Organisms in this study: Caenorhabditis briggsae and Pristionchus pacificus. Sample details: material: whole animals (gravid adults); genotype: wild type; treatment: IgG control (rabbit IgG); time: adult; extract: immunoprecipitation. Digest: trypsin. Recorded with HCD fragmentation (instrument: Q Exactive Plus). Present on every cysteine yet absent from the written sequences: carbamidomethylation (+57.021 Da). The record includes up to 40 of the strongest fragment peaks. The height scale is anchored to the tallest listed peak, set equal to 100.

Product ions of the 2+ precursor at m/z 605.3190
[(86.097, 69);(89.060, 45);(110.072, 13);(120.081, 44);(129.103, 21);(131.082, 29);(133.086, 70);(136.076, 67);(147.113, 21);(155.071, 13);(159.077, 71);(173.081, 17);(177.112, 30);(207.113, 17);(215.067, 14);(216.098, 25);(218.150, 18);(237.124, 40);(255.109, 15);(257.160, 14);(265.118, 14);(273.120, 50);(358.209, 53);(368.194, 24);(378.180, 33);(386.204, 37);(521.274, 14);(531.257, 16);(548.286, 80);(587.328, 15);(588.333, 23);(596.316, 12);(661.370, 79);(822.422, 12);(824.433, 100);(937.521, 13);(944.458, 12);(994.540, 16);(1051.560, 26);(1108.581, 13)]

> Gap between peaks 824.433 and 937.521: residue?
The observed gap, 113.088, agrees with the residue mass of leucine or isoleucine (L/I), 113.084.

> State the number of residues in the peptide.
Number of residues: 12.

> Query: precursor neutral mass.
Multiplying (m/z − 1.00728) by 2 gives a neutral mass of 1208.623 Da.

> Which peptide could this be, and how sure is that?
TGGGLYLGLCAK
How sure: secure, 99%

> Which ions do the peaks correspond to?
86.097 is L/I immonium, 129.103 is y1-H2O, 131.082 is a2, 136.076 is Y immonium, 147.113 is y1, 159.077 is b2, 216.098 is b3, 218.150 is y2, 255.109 is b4-H2O, 273.120 is b4, 358.209 is a5, 368.194 is b5-H2O, 378.180 is y3, 386.204 is b5, 531.257 is b6-H2O, 548.286 is y5, 596.316 is precursor-H2O(2+), 661.370 is y6, 824.433 is y7, 937.521 is y8, 994.540 is y9, 1051.560 is y10, 1108.581 is y11

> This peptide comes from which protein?
Basement membrane-specific heparan sulfate proteoglycan core protein (WBGene00099475, A0A8R1YA67, Pristionchus pacificus), residues 1860 to 1871.

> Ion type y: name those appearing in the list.
y1, y2, y3, y5, y6, y7, y8, y9, y10 and y11.

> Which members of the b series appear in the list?
b2, b3, b4 and b5.